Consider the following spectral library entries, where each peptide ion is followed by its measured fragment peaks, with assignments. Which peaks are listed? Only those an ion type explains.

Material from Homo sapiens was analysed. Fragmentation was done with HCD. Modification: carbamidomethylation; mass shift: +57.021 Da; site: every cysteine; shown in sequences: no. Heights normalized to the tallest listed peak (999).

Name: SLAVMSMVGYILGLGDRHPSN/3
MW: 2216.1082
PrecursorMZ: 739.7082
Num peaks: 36
104.053 138 M immonium
110.072 153 H immonium
136.076 273 Y immonium
143.118 142 internal AV-CO
171.113 113 internal AV
173.129 999 a2
199.181 74 internal IL-CO
201.124 818 b2
219.080 56 internal MS
227.176 118 internal IL
272.160 803 b3
317.145 236 y3
343.236 107 a4
371.229 170 b4
610.300 106 y5
699.861 209 y13++
749.391 110 y14++
749.895 130 y14++ isotope
782.353 178 y7
814.920 99 y15++
849.925 49 y16-NH3++
858.433 363 y16++
895.442 85 y8
915.449 85 y17-NH3++
923.953 419 y17++
924.453 588 y17++ isotope
952.455 264 y9
964.977 59 y18-NH3++
973.487 193 y18++
1000.504 62 y19-NH3++
1009.008 364 y19++
1048.534 63 y10-NH3
1065.544 259 y10
1178.643 93 y11
1398.710 119 y13
1399.718 157 y13 isotope
Est. probability: 99%